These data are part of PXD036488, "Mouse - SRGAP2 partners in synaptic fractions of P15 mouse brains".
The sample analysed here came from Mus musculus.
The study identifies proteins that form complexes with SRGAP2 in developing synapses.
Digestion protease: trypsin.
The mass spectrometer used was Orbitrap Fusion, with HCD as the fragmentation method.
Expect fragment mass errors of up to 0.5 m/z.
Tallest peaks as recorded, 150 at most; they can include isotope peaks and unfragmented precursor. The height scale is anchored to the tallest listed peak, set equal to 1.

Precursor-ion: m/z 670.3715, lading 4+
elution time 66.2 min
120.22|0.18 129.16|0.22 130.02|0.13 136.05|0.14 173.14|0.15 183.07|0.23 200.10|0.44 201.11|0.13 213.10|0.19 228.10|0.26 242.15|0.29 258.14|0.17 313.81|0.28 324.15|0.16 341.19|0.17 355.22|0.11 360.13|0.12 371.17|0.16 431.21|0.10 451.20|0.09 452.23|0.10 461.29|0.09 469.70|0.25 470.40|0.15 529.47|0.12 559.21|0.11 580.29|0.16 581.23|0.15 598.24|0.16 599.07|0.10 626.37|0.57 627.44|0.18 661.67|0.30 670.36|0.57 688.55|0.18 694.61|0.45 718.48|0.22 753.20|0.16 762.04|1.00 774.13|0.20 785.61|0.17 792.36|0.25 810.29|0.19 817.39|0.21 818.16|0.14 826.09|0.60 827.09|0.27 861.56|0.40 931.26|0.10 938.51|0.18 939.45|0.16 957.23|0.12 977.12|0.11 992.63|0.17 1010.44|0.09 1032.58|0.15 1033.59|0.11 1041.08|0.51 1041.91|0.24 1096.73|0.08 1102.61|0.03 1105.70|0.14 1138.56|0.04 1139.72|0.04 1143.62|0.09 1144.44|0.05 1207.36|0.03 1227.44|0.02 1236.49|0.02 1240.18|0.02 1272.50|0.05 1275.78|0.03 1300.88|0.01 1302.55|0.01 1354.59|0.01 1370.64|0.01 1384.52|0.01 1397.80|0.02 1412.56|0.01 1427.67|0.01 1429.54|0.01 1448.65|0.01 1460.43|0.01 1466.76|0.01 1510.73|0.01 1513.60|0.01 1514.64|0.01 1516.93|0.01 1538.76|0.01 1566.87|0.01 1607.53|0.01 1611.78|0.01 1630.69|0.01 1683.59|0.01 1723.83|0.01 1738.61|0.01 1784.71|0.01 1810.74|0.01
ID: QVLQEPDFAQSLLRDPNTPIIRK
P(correct): 99%
Elemental formula: C119H196N34O36; Mass error: +0.7 ppm; Explained intensity: 52%; Protein: Frizzled-3 (Fzd3, Q61086); Position in protein: 525-547; Organism: Mus musculus; Order not fixed by the main ion series: L12-D15, P16-T18, I20-K23
Annotated peaks:
ion	m/z
a2	200.10
b2	228.10
y5^2	313.81
b3-NH3	324.15
b3	341.19
b4-H2O	451.20
b4-NH3	452.23
y8^2	469.70
y4	529.47
b5-H2O	580.29
b5	598.24
y5	626.37
y5 13C	627.44
y18^3	694.61
y12^2	718.48
y13^2	762.04
b7-H2O	792.36
b7	810.29
y14^2	826.09
y15^2	861.56
y8	938.51
y17^2	992.63
b9-H2O	1010.44
y18^2	1041.08
y19-H2O^2	1096.73
y19^2	1105.70
b10-H2O	1138.56
y22^2	1275.78